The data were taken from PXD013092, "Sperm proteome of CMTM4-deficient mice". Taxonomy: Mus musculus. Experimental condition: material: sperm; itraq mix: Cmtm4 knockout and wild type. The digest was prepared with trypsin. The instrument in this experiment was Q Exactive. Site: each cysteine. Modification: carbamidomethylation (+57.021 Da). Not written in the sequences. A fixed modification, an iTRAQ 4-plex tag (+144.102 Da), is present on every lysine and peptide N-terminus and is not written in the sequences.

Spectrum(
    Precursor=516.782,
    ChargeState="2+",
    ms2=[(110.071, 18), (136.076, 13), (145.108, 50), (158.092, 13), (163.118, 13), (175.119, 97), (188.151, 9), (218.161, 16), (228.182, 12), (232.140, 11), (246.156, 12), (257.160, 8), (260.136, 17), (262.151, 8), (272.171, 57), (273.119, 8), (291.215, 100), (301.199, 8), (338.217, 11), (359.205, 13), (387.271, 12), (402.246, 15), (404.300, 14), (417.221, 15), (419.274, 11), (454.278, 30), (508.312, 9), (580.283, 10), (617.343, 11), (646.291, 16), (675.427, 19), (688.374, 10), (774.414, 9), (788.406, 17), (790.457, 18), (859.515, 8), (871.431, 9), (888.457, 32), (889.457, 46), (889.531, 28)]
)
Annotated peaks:
whole tag	145.108
y1-NH3	158.092
y1	175.119
y2-NH3	257.160
internal ASN	273.119
y3	387.271
b3	417.221
b5	646.291
y7	774.414
Candidate peptides:
#1 NASNDIVR (high)
Theoretical neutral mass: 1031.5482 Da; Share of listed intensity explained: 27%; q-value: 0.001; Protein: 26S proteasome non-ATPase regulatory subunit 1 (Psmd1, Q3TXS7); Position in protein: 467-474; Measured neutral mass: 1031.549 Da; Residues the ladder does not order: A2-S3, N4-D5, I6-V7